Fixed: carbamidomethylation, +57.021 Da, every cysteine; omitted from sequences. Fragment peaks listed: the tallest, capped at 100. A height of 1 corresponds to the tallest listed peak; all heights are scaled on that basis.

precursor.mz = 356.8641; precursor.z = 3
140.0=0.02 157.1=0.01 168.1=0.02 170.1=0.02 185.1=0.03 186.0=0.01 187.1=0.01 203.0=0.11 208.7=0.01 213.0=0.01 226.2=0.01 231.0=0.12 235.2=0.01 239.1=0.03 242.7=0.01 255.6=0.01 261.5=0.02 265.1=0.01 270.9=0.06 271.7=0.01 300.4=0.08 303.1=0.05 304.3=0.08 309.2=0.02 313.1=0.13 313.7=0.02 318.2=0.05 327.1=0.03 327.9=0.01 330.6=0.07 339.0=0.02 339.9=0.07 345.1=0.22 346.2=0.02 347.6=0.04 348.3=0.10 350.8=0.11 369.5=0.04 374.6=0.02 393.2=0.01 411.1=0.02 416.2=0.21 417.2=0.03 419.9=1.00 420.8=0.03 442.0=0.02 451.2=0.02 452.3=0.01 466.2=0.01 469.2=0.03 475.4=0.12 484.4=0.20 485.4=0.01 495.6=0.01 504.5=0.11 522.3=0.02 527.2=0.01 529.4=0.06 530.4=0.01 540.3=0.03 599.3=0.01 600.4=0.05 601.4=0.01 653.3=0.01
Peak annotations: y2 +QR 303.1, y3 +L 416.2, y4 +I 529.4, y5 +A 600.4, y7^2+ +TH 419.9, y8^2+ +E 484.4, b2 +TE 231.0, b4 +TH 469.2, b5 +A 540.3, b6^2+ +I 327.1, y8-H2O^2+ 475.4, a2 203.0, parent-H2O^3+ 350.8, y3 isotope 417.2, y4 isotope 530.4, y5 isotope 601.4
Candidate sequences:
1. TETHAILQR: 0.99
Molecular formula: C45H77N15O15
Error: -1.8 ppm
Protein match: Flagellin (hag, P02968)
Taxon: Bacillus subtilis
Precursor neutral mass: 1067.570 Da
Residues whose order the peaks leave open: T3-H4, Q8-R9

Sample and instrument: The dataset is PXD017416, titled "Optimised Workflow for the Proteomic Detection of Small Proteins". Species: Bacillus subtilis subsp. subtilis str. 168. The sample: strain: 168 trp+; material: cells (intracellular proteins); extract: Arg-C digest; method: LTQ Orbitrap Elite, CID. The experiment used CID for fragmentation. Low-resolution MS/MS; allow 0.5 m/z on fragment masses.